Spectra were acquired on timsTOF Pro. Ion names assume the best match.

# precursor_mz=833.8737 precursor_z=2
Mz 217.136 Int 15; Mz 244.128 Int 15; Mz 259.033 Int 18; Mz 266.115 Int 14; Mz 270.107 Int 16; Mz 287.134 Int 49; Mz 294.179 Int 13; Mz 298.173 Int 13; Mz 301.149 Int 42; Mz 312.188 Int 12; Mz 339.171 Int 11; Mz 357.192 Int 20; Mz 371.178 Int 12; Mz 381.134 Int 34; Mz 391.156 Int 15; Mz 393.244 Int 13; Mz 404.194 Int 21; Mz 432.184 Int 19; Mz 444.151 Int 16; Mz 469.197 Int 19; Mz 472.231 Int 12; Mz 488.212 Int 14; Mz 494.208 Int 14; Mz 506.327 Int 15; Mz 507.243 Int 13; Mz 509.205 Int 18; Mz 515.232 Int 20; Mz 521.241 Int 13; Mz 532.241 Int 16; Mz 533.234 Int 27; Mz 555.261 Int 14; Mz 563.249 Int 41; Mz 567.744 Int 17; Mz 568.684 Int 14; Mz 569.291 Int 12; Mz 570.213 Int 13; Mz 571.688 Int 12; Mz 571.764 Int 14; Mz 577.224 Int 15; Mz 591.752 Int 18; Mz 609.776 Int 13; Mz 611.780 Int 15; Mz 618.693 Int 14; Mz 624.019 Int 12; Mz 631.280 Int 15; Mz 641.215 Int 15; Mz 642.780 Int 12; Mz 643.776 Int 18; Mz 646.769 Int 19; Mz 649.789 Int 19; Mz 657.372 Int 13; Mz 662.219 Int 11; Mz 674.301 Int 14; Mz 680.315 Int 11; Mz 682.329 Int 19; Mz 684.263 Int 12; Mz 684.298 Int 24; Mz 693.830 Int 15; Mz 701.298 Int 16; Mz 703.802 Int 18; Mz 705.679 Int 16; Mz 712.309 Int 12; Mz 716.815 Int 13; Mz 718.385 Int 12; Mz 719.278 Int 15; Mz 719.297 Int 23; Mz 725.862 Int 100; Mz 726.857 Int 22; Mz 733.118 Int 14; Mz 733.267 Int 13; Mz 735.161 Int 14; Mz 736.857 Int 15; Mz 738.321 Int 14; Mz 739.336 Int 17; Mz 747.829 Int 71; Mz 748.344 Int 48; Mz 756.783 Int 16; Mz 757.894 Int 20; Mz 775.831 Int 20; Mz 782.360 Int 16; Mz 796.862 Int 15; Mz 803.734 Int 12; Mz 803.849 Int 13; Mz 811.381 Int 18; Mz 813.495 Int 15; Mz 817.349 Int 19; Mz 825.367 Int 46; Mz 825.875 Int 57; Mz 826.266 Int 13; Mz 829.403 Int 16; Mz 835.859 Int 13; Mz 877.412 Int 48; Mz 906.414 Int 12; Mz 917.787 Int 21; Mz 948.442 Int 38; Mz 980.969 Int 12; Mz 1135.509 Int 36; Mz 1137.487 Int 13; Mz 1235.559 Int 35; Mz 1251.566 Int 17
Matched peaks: 287.134 is y3 +NPG; 563.249 is y5 +FE; 877.412 is y8 +GRT; 948.442 is y9 +A; 1235.559 is y12 +TGE; 712.309 is y14²⁺ +GM; 244.128 is b3 +SGV; 301.149 is b4 +G; 432.184 is b5 +M; 533.234 is b6 +T; 719.297 is b8 +GE; 1251.566 is b13; 747.829 is b15²⁺ +EN; 270.107 is y3-NH3; 609.776 is y12-NH3²⁺; 703.802 is y14-NH3²⁺; 515.232 is b6-H2O; 701.298 is b8-H2O; 404.194 is a5; 825.367 is p-NH3²⁺; 391.156 is int. FEN; 488.212 is int. FENP; 825.875 is p-NH3²⁺ iso1
Leading candidate: SGVGMTGEAGRTFENPG (99%)
PTMs: none | Monoisotopic mass: 1665.7417 Da | Error: -5.3 ppm | Backbone bonds with an ion: 10 of 16 | Protein match: Dehydrin DHN3 (DHN, A0A1S2Z0P8) | Protein's organism: Cicer arietinum | Neutral mass: 1665.733 Da | Specificity: one end was not made by the enzyme